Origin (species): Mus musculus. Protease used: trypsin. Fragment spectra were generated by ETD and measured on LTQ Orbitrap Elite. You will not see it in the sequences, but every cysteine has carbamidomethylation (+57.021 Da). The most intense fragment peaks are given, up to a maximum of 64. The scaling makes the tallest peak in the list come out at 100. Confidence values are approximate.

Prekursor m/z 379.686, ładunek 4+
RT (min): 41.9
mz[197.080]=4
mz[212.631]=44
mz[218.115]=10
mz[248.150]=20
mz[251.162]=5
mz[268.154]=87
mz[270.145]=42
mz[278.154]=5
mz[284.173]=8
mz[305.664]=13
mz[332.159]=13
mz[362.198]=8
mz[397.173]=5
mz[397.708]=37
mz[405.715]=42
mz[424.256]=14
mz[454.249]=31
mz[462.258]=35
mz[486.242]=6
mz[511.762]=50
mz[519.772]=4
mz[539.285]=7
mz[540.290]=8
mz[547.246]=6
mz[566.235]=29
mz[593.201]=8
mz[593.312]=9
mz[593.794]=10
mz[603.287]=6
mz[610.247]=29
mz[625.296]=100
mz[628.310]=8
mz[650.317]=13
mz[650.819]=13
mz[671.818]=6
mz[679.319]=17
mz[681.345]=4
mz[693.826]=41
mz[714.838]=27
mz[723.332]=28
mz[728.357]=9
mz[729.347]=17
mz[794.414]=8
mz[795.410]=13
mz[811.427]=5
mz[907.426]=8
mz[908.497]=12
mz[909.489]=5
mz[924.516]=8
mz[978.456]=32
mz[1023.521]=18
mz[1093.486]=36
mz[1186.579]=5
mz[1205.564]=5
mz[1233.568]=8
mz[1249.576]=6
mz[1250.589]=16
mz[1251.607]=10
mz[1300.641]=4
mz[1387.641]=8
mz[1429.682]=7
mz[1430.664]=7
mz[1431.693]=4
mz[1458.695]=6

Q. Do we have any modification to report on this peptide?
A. Negative.

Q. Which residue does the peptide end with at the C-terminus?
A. K = lysine.

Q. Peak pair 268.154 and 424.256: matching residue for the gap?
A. For a gap of 156.102, the match is arginine (R), with residue mass 156.101.

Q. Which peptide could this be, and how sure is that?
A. AENYDISPADRHK
Confidence: almost certain
Alternative assignments: none in contention

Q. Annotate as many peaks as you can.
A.
mz,ion
284.173,y2
268.154,z2
424.256,z3
212.631,z3 2+
539.285,z4
270.145,z4 2+
305.664,z5 2+
397.708,z7 2+
454.249,z8 2+
511.762,z9 2+
650.317,z11 2+
714.838,z12 2+
218.115,c2
332.159,c3
610.247,c5
723.332,c6
907.426,c8
978.456,c9
1093.486,c10
1249.576,c11
625.296,c11 2+
693.826,c12 2+
540.290,z4+H
795.410,z7+H
908.497,z8+H
1023.521,z9+H
1300.641,z11+H
1429.682,z12+H
650.819,z11 2+ iso1

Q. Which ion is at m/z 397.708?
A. What appears at m/z 397.708 is z7 2+, namely the last 7 residues (SPADRHK), charge 2+.

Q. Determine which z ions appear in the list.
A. z2, z3, z4, z5, z7, z8, z9, z11 and z12.

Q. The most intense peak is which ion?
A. The annotation at m/z 625.296 is c11 2+, which stands for the first 11 residues (AENYDISPADR), charge 2+.